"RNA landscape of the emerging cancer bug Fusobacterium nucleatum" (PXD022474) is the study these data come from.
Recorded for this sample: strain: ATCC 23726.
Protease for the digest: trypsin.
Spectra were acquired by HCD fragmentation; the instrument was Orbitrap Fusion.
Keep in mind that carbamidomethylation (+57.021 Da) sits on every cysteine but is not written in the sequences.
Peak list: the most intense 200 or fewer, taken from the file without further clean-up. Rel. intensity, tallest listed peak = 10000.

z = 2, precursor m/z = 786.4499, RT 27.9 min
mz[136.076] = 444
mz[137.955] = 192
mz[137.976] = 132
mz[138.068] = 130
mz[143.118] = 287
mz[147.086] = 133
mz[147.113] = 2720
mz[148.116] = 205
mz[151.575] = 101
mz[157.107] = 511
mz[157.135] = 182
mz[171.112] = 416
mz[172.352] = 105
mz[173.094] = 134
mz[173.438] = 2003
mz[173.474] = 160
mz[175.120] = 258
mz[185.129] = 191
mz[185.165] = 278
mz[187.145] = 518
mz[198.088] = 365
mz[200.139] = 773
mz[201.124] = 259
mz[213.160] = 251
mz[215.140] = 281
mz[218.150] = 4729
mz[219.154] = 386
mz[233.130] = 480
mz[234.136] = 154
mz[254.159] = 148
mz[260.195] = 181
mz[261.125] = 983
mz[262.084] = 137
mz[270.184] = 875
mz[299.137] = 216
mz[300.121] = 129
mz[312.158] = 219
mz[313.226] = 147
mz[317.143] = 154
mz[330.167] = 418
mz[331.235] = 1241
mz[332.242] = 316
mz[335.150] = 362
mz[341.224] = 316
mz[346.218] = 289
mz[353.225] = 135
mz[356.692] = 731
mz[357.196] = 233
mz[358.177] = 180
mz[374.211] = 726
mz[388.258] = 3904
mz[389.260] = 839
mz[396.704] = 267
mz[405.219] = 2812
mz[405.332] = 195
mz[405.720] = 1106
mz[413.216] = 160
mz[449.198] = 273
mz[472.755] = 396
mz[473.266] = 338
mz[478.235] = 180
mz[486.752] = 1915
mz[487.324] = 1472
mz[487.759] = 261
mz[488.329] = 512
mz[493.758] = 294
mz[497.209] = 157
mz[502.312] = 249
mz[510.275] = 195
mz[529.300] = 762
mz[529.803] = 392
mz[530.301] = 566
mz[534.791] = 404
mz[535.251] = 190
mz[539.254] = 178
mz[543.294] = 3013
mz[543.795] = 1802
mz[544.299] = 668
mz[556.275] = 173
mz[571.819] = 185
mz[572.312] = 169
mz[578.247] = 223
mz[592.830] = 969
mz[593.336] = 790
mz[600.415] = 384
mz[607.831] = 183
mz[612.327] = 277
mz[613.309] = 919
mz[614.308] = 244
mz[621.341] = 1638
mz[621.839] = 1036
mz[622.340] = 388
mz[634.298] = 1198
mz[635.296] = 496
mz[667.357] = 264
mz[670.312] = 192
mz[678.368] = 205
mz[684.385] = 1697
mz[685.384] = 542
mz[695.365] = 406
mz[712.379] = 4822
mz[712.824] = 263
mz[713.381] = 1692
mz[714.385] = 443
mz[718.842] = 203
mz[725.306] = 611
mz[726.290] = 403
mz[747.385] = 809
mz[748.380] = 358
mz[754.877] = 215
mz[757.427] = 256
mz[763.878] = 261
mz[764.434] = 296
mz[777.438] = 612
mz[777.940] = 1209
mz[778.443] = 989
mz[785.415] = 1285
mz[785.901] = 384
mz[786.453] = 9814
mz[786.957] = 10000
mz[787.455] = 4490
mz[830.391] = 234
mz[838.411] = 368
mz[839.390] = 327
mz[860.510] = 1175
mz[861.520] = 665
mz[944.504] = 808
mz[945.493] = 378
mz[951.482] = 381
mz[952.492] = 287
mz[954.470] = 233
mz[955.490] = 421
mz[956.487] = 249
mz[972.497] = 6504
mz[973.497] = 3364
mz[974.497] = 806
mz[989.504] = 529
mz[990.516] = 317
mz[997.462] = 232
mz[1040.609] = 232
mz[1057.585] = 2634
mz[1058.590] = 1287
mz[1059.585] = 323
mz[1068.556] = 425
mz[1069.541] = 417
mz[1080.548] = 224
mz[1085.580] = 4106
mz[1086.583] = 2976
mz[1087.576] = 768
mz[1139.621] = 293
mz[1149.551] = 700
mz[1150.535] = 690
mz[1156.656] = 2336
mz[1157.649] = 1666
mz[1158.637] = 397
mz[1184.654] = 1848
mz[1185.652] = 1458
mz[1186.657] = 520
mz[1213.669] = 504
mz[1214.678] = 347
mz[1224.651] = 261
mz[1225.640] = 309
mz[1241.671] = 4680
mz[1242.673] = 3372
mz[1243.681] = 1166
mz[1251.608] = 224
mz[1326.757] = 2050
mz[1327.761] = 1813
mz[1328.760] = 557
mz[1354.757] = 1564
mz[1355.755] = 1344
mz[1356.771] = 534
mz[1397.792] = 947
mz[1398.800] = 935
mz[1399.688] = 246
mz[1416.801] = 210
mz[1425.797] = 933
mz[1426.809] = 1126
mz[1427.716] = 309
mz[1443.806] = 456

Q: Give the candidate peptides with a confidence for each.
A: RPGTSNVPYIVGLAK
Reliability: firm

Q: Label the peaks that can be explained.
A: 136.076 is imm(Y); 147.113 is y1; 148.116 is y1 M+1; 157.135 is int. LA-CO; 185.129 is int. LA; 185.165 is int. IV-CO; 200.139 is y2-H2O; 201.124 is y2-NH3; 213.160 is int. IV; 218.150 is y2; 219.154 is y2 M+1; 233.130 is int. PY-CO; 254.159 is b2; 261.125 is int. PY; 270.184 is int. IVG; 313.226 is y3-H2O; 331.235 is y3; 341.224 is int. VGLA; 356.692 is b7(2+); 357.196 is b7(2+) M+1; 374.211 is int. PYI; 388.258 is y4; 389.260 is y4 M+1; 396.704 is b8-NH3(2+); 405.219 is b8(2+); 405.720 is b8(2+) M+1; 478.235 is b9-NH3(2+); 486.752 is b9(2+); 487.324 is y5; 488.329 is y5 M+1; 530.301 is int. PYIVG; 543.294 is b10(2+); 543.795 is b10(2+) M+1; 544.299 is b10(2+) M+2; 556.275 is int. PGTSNV; 592.830 is b11(2+); 593.336 is b11(2+) M+1; 600.415 is y6; 612.327 is b12-H2O(2+); 613.309 is b6; 614.308 is b6 M+1; 621.341 is b12(2+); 621.839 is b12(2+) M+1; 622.340 is b12(2+) M+2; 684.385 is a7; 685.384 is a7 M+1; 712.379 is b7; 713.381 is b7 M+1; 714.385 is b7 M+2; 777.940 is prec-NH3(2+); 778.443 is prec-NH3(2+) M+1; 786.453 is prec(2+); 786.957 is prec(2+) M+1; 787.455 is prec(2+) M+2; 944.504 is a9; 972.497 is b9; 973.497 is b9 M+1; 974.497 is b9 M+2; 1057.585 is a10; 1058.590 is a10 M+1; 1059.585 is a10 M+2; 1068.556 is b10-NH3; 1085.580 is b10; 1086.583 is b10 M+1; 1156.656 is a11; 1184.654 is b11; 1185.652 is b11 M+1; 1186.657 is b11 M+2; 1213.669 is a12; 1214.678 is a12 M+1; 1224.651 is b12-NH3; 1241.671 is b12; 1242.673 is b12 M+1; 1243.681 is b12 M+2; 1326.757 is a13; 1327.761 is a13 M+1; 1328.760 is a13 M+2; 1354.757 is b13; 1355.755 is b13 M+1; 1397.792 is y14-H2O; 1398.800 is y14-H2O M+1; 1425.797 is b14; 1426.809 is b14 M+1

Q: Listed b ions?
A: b2, b6, b7, b8, b9, b10, b11, b12, b13 and b14.

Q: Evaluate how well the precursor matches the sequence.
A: The m/z calculates to 786.4488, so the error is +1.3 ppm.

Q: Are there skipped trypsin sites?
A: No, none.

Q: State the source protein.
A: Cysteine desulfurase (nifS, D5RE20), residues 233 to 247.